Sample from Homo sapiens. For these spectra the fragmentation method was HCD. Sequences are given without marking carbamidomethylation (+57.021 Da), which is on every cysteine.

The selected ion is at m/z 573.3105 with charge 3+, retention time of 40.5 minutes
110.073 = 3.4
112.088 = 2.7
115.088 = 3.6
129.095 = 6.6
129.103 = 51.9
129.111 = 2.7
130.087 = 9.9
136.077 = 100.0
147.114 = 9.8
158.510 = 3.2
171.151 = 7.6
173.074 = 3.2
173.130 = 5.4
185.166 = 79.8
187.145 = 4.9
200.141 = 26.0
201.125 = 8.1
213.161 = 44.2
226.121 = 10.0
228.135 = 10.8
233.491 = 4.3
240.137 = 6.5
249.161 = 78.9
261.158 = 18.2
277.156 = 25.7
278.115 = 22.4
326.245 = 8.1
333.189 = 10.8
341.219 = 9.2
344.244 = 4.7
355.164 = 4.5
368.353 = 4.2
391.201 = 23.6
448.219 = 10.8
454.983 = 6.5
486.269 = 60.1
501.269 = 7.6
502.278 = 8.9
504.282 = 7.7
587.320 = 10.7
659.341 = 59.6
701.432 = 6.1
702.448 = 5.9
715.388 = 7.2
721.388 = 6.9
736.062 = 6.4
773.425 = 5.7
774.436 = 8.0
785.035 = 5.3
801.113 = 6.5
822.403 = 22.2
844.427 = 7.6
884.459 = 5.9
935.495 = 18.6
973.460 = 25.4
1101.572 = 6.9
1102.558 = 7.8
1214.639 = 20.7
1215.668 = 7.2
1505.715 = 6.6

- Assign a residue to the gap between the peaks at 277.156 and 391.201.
  Observed difference: 114.045. Matching residue: asparagine (N). Residue mass: 114.043.

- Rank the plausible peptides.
  IYNLLKEEQTPQNK - 0.99

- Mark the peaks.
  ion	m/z
y1	147.114
y2	261.158
y4	486.269
y5	587.320
y7	844.427
y8	973.460
y9	1101.572
y10	1214.639
y12++	721.388
b2	277.156
b3	391.201
b4	504.282
b8++	502.278
y1-H2O	129.103
y1-NH3	130.087
a2	249.161
int NL-CO	200.141
int PQ	226.121
int NL	228.135
int YN	278.115
int NLL	341.219
Imm-Y	136.077

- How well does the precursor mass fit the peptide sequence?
  Theoretical m/z = 573.3088, thus error = +2.9 ppm.

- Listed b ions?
  b2, b3, b4 and b8.

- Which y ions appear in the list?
  y1, y2, y4, y5, y7, y8, y9, y10 and y12.

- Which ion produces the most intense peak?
  The identity of the m/z 136.077 peak is Imm-Y: the immonium ion of tyrosine.